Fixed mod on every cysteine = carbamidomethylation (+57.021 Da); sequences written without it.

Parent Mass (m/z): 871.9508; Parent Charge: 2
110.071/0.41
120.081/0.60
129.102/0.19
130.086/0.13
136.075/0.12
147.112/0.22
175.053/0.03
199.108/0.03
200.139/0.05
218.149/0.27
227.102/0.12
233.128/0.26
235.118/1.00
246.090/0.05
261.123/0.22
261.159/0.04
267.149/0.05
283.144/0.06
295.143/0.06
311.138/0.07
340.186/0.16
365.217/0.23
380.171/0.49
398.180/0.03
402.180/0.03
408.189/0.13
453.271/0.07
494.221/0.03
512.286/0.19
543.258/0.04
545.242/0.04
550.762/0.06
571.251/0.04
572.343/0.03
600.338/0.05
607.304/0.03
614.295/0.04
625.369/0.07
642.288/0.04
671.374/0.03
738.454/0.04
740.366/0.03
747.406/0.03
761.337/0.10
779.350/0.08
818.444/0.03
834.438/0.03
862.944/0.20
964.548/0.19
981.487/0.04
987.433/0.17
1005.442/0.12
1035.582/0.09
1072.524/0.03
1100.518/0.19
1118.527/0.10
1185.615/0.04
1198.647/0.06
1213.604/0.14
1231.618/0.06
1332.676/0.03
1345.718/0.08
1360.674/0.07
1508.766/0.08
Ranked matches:
  HPYFYAPELLFFAK	secure
Modified residues: none
Molecular formula: C90H119N17O19
Calculated monoisotopic mass: 1741.8868 Da
Mass error: +0.1 ppm
Backbone bonds with an ion: 11 of 13
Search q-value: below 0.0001
Organism: Homo sapiens
Order not fixed by the main ion series: H1-P2, P7-E8
Annotated peaks:
  110.071 immonium H
  120.081 immonium F
  129.102 y1-H2O+
  130.086 y1-NH3+
  136.075 immonium Y
  147.112 y1+
  199.108 int(PE-CO)
  200.139 y2-H2O+
  218.149 y2+
  227.102 int(PE)
  233.128 int(PY-CO)
  235.118 b2+
  261.123 int(PY)
  261.159 int(LF)
  267.149 int(FF-CO)
  283.144 int(YF-CO)
  295.143 int(FF)
  311.138 int(YF)
  340.186 int(PEL)
  365.217 y3+
  380.171 b3-H2O+
  398.180 b3+
  408.189 int(PYF)
  453.271 int(PELL)
  494.221 b8-H2O++
  512.286 y4+
  545.242 int(YFYA)
  550.762 b9-H2O++
  571.251 int(PYFY)
  600.338 int(PELLF)
  607.304 b10-H2O++
  625.369 y5+
  642.288 int(PYFYA)
  738.454 y6+
  747.406 int(PELLFF)
  761.337 b6-H2O+
  779.350 b6+
  862.944 prec-H2O++
  964.548 y8+
  987.433 b8-H2O+
  1005.442 b8+
  1035.582 y9+
  1100.518 b9-H2O+
  1118.527 b9+
  1198.647 y10+
  1213.604 b10-H2O+
  1231.618 b10+
  1345.718 y11+
  1360.674 b11-H2O+
  1508.766 y12+

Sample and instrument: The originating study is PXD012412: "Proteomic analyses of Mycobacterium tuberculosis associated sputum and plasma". Organisms in this study: Mycobacterium tuberculosis and Homo sapiens. Sample details: extract: FASP tryptic digest. Digestion enzyme: trypsin. Tandem mass spectra were obtained on Q Exactive by means of HCD fragmentation.